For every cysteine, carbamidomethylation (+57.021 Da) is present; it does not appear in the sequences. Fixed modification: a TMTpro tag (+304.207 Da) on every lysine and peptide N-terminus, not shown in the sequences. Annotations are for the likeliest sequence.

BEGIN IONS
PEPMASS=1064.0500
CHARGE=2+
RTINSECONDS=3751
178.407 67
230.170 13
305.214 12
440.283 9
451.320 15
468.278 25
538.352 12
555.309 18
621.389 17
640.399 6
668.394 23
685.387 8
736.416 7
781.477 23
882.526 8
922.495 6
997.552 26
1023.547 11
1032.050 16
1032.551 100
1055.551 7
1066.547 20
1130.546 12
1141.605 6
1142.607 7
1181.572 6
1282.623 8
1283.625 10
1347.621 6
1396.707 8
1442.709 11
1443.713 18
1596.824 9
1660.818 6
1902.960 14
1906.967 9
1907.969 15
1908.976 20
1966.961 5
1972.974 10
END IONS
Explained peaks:
- 451.32: y1
- 538.35: y2
- 685.39: y3
- 1130.55: y7
- 468.28: b1
- 555.31: b2
- 668.39: b3
- 781.48: b4
- 882.53: b5
- 997.55: b6
- 1141.61: b8
- 1442.71: b10
- 621.39: y3-CH4SO
- 736.42: y4-CH4SO
- 922.50: y5-CH4SO
- 1066.55: y7-CH4SO
- 1181.57: y8-CH4SO
- 1282.62: y9-CH4SO
- 440.28: a1
- 640.40: a3
- 1032.05: precursor-CH4SO++
- 305.21: cleaved tag
- 1142.61: b8 isotope
- 1283.63: y9-CH4SO isotope
- 1443.71: b10 isotope
First choice: YSLLTDGSWDM[+15.9949]SK [99%]
PTMs: oxidation on M11 | Theoretical neutral mass: 2126.0851 Da | Precursor mass error: +0.2 ppm | Bonds covered: 10 of 12 | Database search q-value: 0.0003 | Protein match: 3'-5' exoribonuclease 1 (ERI1, Q8IV48) | Position in protein: 225-237 | Order taken from the database: G7-S8, W9-D10

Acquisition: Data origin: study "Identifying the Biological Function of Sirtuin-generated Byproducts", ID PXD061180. The sample was sourced from Homo sapiens. Experimental condition: strain: HCT116; material: cell lysate; extract: soluble fraction after 48-58 °C heat gradient; multiplexed treatments: water control, O-acetyl-ADP-ribose, ADP-ribose, nicotinamide, NAD, AMP (1 mM each). The protease used was trypsin. Spectra were acquired by HCD fragmentation; the instrument was Orbitrap Fusion Lumos.